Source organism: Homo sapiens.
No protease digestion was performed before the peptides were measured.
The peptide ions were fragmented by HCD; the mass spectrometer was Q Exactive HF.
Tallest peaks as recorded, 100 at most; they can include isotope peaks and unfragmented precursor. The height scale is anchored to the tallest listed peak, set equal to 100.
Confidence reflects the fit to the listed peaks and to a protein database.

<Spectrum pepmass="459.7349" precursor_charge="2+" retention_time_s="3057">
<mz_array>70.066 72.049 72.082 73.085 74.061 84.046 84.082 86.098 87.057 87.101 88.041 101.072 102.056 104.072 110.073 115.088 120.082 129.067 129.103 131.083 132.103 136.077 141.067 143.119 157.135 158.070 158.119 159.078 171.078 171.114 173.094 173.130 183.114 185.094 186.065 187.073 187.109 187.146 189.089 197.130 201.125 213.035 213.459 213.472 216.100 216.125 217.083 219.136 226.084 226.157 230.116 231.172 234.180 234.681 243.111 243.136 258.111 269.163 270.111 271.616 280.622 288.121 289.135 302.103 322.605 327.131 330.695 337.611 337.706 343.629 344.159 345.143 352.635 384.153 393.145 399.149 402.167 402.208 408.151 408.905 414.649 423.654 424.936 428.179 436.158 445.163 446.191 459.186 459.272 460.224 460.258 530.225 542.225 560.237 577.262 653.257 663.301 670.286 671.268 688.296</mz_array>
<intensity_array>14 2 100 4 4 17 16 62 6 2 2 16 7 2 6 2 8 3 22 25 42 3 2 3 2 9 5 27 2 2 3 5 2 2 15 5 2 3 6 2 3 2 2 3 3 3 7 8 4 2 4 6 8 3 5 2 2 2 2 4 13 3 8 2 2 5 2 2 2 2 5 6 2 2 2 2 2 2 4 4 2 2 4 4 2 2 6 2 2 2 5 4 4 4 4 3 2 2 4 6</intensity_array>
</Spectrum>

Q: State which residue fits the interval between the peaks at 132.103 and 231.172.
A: Here the gap is 99.069, a match for valine (V) with its residue mass of 99.068.

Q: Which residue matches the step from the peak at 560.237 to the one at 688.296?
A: Observed 128.059, residue mass 128.059, matched to glutamine (Q).

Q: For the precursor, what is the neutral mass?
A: Take the m/z, subtract 1.00728, multiply what remains by 2, and you get 917.455 Da.

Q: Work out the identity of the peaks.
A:
  72.082 imm V
  86.098 imm L/I
  132.103 y1
  159.078 b2
  131.083 a2
  84.046 imm Q-NH3
  101.072 imm Q
  217.083 internal DT
  87.057 imm N
  189.089 internal DT-CO
  688.296 b7
  231.172 y2
  446.191 b5
  345.143 b4
  327.131 b4-H2O
  187.073 internal AD
  243.111 internal NQ
  344.159 internal TNQ
  560.237 b6
  73.085 imm V M+1
  74.061 imm T
  230.116 b3
  542.225 b6-H2O
  428.179 b5-H2O
  671.268 b7-NH3
  216.100 internal TN
  288.121 internal ADT
  459.186 internal DTNQ
  141.067 b2-H2O
  87.101 imm L/I M+1
  670.286 b7-H2O
  258.111 internal AAD
  88.041 imm D
  270.111 internal ADT-H2O
  402.167 internal ADTN

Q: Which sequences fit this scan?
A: SAADTNQVL (0.99)

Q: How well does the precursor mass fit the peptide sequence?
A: Computed m/z 459.7300, giving +10.7 ppm error.

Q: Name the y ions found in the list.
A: y1 and y2.